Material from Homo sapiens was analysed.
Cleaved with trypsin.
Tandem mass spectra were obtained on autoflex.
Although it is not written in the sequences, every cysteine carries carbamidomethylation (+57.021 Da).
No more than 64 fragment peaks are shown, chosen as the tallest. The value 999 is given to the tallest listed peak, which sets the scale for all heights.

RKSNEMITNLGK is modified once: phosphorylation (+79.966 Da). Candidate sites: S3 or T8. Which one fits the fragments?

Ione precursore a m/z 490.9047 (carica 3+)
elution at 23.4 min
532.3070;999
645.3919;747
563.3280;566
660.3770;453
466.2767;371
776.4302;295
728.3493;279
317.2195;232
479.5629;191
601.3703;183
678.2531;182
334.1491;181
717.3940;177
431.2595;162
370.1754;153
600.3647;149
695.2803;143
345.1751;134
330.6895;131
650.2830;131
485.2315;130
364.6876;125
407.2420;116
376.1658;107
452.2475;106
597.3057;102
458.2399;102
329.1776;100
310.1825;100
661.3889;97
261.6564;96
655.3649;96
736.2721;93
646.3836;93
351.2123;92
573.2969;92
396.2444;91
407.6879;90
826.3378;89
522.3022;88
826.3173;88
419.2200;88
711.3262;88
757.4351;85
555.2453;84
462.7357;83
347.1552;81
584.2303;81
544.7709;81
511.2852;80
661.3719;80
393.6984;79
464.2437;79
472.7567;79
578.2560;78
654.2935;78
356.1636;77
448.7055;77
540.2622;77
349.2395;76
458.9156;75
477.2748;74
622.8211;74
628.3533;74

For y5 at 532.3070, y6 at 645.3919 and y7 at 776.4302, S3 gives a match and placement on T8 gives none. The peptide is RKS[+79.9663]NEMITNLGK, with the modification on S3.

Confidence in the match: 0.99
Labelled peaks: 317.2195 is y3, 431.2595 is y4, 485.2315 is precursor-NH3+++, 532.3070 is y5, 544.7709 is y10-H3PO4++, 597.3057 is b5-H3PO4, 645.3919 is y6, 654.2935 is b11-NH3++, 678.2531 is b5-NH3, 695.2803 is b5, 728.3493 is b6-H3PO4, 776.4302 is y7